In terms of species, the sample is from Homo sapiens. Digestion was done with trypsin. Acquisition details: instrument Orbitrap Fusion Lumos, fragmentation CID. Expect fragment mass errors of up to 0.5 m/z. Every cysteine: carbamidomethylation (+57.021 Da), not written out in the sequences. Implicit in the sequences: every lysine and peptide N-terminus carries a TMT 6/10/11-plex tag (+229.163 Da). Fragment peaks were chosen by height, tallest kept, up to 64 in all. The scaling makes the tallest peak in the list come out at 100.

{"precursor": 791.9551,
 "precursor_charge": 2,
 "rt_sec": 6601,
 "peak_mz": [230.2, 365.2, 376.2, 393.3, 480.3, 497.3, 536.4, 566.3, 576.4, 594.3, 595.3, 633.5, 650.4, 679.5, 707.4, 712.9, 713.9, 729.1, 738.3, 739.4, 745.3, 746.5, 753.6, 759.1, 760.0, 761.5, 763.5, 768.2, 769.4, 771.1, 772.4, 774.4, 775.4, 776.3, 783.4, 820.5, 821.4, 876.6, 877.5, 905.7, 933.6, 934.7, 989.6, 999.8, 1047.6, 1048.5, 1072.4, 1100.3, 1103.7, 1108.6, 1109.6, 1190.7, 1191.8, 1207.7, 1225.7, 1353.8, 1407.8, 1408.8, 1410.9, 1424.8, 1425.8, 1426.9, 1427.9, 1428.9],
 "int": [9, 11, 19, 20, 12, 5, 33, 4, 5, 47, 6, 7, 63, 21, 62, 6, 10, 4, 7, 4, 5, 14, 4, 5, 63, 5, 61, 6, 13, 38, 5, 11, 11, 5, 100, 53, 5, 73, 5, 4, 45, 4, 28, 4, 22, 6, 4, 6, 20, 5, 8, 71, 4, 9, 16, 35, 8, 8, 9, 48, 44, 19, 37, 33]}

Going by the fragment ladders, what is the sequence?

In neutral form, the 2+ precursor at m/z 791.9551 has a mass of 1581.896 Da.

Reading from the C-terminal end, the y series starts at water plus a proton (19.018):
y1 376.2: +357.2 = K(+229.16)
y2 536.4: +160.2 = C(+57.02)
y3 650.4: +114.0 = N
y4 763.5: +113.1 = L/I
y5 876.6: +113.1 = L/I
y6 989.6: +113.0 = L/I
y7 1103.7: +114.1 = N
y8 1190.7: +87.0 = S
Last y -> MH+ (whole peptide): 392.2 = Y with the terminal +229.16

The b-ion series, read from the N-terminus, with a start of 1.007 (one proton):
b1 393.3: +392.3 = Y with the terminal +229.16
b2 480.3: +87.0 = S
b3 594.3: +114.0 = N
b4 707.4: +113.1 = L/I
b5 820.5: +113.1 = L/I
b6 933.6: +113.1 = L/I
b7 1047.6: +114.0 = N
b8 1207.7: +160.1 = C(+57.02)
MH+ less water exceeds the last b ion by 357.2, corresponding to K(+229.16)

Peptide match YSNILLNCK; calc. mass 1581.895 Da. Note that the steps do not separate L from I.

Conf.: very strong, 99%
Explained peaks: a1 at 365.2, y1 at 376.2, b1 at 393.3, b2 at 480.3, y2 at 536.4, a3 at 566.3, b3-H2O at 576.4, b3 at 594.3, b3 13C at 595.3, y3-NH3 at 633.5, y3 at 650.4, a4 at 679.5, b4 at 707.4, y4-NH3 at 746.5, y4 at 763.5, prec-H2O^2+ at 783.4, b5 at 820.5, b5 13C at 821.4, y5 at 876.6, y5 13C at 877.5, a6 at 905.7, b6 at 933.6, b6 13C at 934.7, y6 at 989.6, b7 at 1047.6, b7 13C at 1048.5, y7 at 1103.7, y8 at 1190.7, y8 13C at 1191.8, b8 at 1207.7